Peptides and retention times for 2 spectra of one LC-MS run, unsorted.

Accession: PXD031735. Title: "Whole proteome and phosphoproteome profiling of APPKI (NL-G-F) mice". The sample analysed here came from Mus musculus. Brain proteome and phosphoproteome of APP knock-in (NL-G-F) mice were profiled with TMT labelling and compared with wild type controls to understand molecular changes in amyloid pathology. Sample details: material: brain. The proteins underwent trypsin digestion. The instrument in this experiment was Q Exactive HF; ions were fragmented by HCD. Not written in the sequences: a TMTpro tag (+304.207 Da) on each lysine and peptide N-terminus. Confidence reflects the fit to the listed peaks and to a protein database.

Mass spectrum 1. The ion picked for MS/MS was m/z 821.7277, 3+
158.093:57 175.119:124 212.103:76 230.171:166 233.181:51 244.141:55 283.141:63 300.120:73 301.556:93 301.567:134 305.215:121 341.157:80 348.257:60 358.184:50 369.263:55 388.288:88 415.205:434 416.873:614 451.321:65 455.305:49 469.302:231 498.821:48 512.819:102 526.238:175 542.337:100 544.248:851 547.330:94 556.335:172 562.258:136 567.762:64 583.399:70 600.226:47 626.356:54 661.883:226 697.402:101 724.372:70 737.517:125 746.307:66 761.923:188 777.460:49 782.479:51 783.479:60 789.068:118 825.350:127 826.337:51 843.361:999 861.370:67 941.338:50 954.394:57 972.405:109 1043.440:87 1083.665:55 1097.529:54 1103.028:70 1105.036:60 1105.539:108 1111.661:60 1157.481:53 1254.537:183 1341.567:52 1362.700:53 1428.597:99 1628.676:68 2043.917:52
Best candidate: KAESSPNAEPSDEGNS[Phospho]R (confidence 99%)
Fragment annotation: y1-17 (158.093), y1 (175.119), internal-PN (212.103), y2-98 (244.141), internal-PNA (283.141), internal-PSD (300.120), tag ion (305.215), y3-98 (358.184), b1^2 (369.263), y4-98 (415.205), b3^2 (469.302), b4^2 (512.819), y5-98 (544.248), b5-18^2 (547.330), b5^2 (556.335), internal-PSDEGN (600.226), b7^2 (661.883), b8^2 (697.402), b1 (737.517), y7-98 (746.307), b9^2 (761.923), parent-98^3 (789.068), y8-98 (843.361), y8 (941.338), y9-98 (972.405), y10-98 (1043.440), a5 (1083.665), b5 (1111.661), y11-98 (1157.481), y12-98 (1254.537), y13-98 (1341.567), y14-98 (1428.597), y16-98 (1628.676)
tR = 15.5 min

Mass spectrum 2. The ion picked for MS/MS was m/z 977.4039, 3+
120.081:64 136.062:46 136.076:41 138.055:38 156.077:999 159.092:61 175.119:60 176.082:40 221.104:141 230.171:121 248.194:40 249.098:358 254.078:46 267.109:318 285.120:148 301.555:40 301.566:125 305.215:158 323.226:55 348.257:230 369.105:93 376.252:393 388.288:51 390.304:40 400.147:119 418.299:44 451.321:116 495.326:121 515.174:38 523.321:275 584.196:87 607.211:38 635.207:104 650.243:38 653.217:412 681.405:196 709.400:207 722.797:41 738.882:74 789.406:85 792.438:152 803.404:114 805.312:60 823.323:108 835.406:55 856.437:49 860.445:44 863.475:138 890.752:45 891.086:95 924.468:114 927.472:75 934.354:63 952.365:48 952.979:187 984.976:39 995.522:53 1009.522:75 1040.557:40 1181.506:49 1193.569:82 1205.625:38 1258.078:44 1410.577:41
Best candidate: AFWM[Oxidation]AIGGDRDEIEGLS[Phospho]S[Phospho]DDEH (confidence 99%)
Fragment annotation: immonium F (120.081), y1 (156.077), immonium W (159.092), y2-18 (267.109), y2 (285.120), tag ion (305.215), a1 (348.257), b1 (376.252), y3 (400.147), a2 (495.326), y4 (515.174), b2 (523.321), y5-98 (584.196), a3 (681.405), b3 (709.400), b4-64 (792.438), b12^2 (835.406), b4 (856.437), b5-64 (863.475), b5 (927.472), b15^2 (984.976), b6 (1040.557), b9-64 (1205.625)
tR = 123.4 min